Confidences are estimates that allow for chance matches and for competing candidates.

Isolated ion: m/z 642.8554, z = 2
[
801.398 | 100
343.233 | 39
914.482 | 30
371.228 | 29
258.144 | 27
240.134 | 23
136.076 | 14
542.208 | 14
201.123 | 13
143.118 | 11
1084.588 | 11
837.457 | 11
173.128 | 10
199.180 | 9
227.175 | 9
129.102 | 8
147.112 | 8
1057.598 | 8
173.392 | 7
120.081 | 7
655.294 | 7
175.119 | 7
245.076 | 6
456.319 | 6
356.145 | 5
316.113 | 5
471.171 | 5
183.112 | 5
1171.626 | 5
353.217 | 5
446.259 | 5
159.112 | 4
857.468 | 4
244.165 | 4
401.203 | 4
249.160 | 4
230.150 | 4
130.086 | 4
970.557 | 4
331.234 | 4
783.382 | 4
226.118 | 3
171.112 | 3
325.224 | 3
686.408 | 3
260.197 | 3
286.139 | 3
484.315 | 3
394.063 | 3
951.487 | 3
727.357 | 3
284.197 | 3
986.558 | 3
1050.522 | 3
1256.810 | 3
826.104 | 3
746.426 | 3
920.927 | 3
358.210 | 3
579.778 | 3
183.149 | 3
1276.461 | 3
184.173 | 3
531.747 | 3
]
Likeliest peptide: LSGIIPEEDAIK
Confidence: very strong, 99%
Modifications: none
Molecular formula: C57H97N13O20
Monoisotopic mass: 1283.6973 Da
Mass error: -0.8 ppm
Neutral mass: 1283.696 Da
Peak identities: 801.398 is y7, 343.233 is a4, 914.482 is y8, 371.228 is b4, 258.144 is b3, 240.134 is b3-H2O, 542.208 is internal PEEDA, 201.123 is b2, 143.118 is internal GI-CO, 1084.588 is y10, 173.128 is a2, 199.180 is internal II-CO, 227.175 is internal II, 129.102 is y1-H2O, 147.112 is y1, 655.294 is internal PEEDAI, 245.076 is internal ED, 456.319 is a5, 356.145 is internal PEE, 316.113 is internal EDA, 471.171 is internal PEED, 183.112 is b2-H2O, 1171.626 is y11, 353.217 is b4-H2O, 446.259 is y4, 401.203 is y7++, 230.150 is a3, 130.086 is y1-NH3, 331.234 is y3, 783.382 is y7-H2O, 171.112 is internal GI, 260.197 is y2, 484.315 is b5, 284.197 is internal GII

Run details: enzyme=trypsin. These are HCD spectra acquired on Orbitrap Fusion.